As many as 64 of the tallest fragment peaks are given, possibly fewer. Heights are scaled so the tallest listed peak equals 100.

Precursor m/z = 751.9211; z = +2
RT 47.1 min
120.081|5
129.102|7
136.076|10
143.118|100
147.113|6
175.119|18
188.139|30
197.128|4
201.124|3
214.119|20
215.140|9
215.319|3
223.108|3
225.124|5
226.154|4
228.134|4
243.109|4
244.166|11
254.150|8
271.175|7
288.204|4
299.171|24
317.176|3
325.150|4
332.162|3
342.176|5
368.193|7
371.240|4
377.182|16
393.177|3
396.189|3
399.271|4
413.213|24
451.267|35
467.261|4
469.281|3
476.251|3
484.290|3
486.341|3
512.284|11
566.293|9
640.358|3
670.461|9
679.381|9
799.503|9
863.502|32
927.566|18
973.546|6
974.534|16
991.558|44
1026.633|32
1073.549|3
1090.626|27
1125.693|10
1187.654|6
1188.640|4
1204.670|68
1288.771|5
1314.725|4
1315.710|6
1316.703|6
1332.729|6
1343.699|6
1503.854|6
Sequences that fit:
1. [+57.0215]-LQNVQIALDYLR (prob. 80%)
Neutral mass: 1501.828 Da
Annotated peaks:
* 136.076 = immonium Y
* 143.118 = a1
* 175.119 = y1
* 214.119 = internal NV
* 228.134 = internal VQ
* 243.109 = internal QN
* 271.175 = a2
* 288.204 = y2
* 299.171 = b2
* 342.176 = internal QNV
* 396.189 = b3-NH3
* 413.213 = b3
* 451.267 = y3
* 484.290 = a4
* 512.284 = b4
* 566.293 = y4
* 679.381 = y5
* 863.502 = y7
* 973.546 = y8-H2O
* 974.534 = y8-NH3
* 991.558 = y8
* 1090.626 = y9
* 1187.654 = y10-NH3
* 1204.670 = y10
* 1314.725 = y11-H2O
* 1315.710 = y11-NH3
* 1316.703 = y11-NH3 isotope
* 1332.729 = y11

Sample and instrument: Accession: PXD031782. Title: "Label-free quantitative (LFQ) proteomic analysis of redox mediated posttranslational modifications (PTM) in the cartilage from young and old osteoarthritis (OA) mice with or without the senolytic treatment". The sample derives from Mus musculus. Recorded for this sample: strain: C57BL/6; material: knee joint cartilage; health: osteoarthritis (anterior cruciate ligament transection). The proteins underwent trypsin digestion. These spectra were measured on Q Exactive HF.